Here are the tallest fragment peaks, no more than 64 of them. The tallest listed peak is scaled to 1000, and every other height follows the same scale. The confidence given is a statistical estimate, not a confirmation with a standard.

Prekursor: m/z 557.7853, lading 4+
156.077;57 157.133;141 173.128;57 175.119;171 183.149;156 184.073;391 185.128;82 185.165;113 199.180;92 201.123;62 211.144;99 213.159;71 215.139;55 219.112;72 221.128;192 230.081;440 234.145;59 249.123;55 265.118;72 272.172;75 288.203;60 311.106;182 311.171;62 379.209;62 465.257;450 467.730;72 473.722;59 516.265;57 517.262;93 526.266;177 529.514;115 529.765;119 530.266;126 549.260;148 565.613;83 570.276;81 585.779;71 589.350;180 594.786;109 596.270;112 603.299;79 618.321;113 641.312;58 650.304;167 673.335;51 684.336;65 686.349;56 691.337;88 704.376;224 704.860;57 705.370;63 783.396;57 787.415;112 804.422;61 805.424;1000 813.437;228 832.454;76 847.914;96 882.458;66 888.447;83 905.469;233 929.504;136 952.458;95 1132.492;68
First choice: LPSVHPHHSM(ox)LYPLSHGFR, probability 99%
Modified residues: oxidation on M10 | Molecular formula: C102H150N30O25S | Matched intensity: 20% | Bond coverage: 10 of 18 | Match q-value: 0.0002 | Protein: UDP-N-acetylglucosamine--peptide N-acetylglucosaminyltransferase 110 kDa subunit (OGT, O15294) | Protein's organism: Homo sapiens | Residues whose order the peaks leave open: S3-H5, P6-H8, S9-M10, L11-Y12, P13-L14, G17-F18
Marked peaks:
156.077;57[unassigned] 157.133;141[unassigned] 173.128;57[unassigned] 175.119;171[y(1)] 183.149;156[a(2)] 184.073;391[unassigned] 185.128;82[unassigned] 185.165;113[unassigned] 199.180;92[unassigned] 201.123;62[unassigned] 211.144;99[b(2)] 213.159;71[unassigned] 215.139;55[unassigned] 219.112;72[unassigned] 221.128;192[unassigned] 230.081;440[unassigned] 234.145;59[unassigned] 249.123;55[unassigned] 265.118;72[unassigned] 272.172;75[unassigned] 288.203;60[unassigned] 311.106;182[unassigned] 311.171;62[unassigned] 379.209;62[y(3)] 465.257;450[unassigned] 467.730;72[unassigned] 473.722;59[unassigned] 516.265;57[y(4)] 517.262;93[unassigned] 526.266;177[unassigned] 529.514;115[y(18) 4+] 529.765;119[y(18) 4+ isotope] 530.266;126[unassigned] 549.260;148[unassigned] 565.613;83[y(14) 3+] 570.276;81[b(10) 2+] 585.779;71[unassigned] 589.350;180[unassigned] 594.786;109[unassigned] 596.270;112[unassigned] 603.299;79[y(5)] 618.321;113[unassigned] 641.312;58[unassigned] 650.304;167[unassigned] 673.335;51[y(17) 3+] 684.336;65[unassigned] 686.349;56[unassigned] 691.337;88[unassigned] 704.376;224[unassigned] 704.860;57[unassigned] 705.370;63[unassigned] 783.396;57[unassigned] 787.415;112[unassigned] 804.422;61[unassigned] 805.424;1000[unassigned] 813.437;228[y(7)] 832.454;76[unassigned] 847.914;96[y(14) 2+] 882.458;66[unassigned] 888.447;83[unassigned] 905.469;233[b(8)] 929.504;136[unassigned] 952.458;95[unassigned] 1132.492;68[unassigned]

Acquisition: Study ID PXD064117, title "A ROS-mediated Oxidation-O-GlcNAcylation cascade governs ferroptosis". organism=Homo sapiens. FOXK2 immunoprecipitates digested by S-Trap with trypsin/LysC; OGT gel bands in-gel trypsin digested, C8 ZipTip cleanup. nanoAcquity UPLC C18 nanoLC on Orbitrap Fusion Lumos; HCD-product-dependent EThcD for FOXK2, HCD for OGT. Recorded for this sample: material: gel band of OGT protein; extract: SDS-PAGE in-gel trypsin digest. Cleavage enzyme: trypsin. Setup: Orbitrap Fusion Lumos, HCD.